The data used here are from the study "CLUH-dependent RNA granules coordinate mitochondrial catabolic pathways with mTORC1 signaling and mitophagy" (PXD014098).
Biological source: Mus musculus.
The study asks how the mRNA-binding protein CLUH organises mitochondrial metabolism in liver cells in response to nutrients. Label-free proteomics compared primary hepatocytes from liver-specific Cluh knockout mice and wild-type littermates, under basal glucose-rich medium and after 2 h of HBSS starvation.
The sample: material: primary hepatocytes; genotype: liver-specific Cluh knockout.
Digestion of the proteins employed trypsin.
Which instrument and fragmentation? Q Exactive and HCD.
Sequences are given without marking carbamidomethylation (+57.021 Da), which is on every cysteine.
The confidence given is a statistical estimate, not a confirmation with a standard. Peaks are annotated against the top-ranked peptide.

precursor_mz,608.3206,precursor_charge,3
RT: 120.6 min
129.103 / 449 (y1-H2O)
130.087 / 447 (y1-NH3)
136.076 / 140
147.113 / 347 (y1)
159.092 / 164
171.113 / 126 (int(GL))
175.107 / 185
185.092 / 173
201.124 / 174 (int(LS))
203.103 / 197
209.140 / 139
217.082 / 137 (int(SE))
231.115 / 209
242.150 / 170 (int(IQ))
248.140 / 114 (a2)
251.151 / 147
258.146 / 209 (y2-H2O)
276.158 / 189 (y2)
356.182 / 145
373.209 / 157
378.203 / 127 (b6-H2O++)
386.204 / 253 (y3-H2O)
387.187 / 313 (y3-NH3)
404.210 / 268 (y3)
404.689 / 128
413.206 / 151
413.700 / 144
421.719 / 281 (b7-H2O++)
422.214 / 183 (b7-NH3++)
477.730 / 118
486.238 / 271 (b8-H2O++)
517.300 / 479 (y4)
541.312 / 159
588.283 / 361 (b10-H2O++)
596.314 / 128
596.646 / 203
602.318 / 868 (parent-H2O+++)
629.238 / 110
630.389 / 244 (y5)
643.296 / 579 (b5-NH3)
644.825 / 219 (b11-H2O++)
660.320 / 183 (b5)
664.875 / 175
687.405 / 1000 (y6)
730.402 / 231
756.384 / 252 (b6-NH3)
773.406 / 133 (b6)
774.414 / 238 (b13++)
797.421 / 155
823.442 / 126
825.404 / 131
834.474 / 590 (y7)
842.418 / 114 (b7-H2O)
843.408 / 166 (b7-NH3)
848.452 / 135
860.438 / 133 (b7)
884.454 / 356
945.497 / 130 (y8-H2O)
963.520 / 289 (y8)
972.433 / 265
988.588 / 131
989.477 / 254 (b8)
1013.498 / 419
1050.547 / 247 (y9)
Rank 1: QFNRNLSEFGLIQEK (prob. 99%)
PTMs: none
Molecular formula: C81H127N23O25
Theoretical neutral mass: 1821.9373 Da
Precursor error: +1.4 ppm
Bond coverage: 10 of 14
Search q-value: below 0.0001
Precursor neutral mass: 1821.940 Da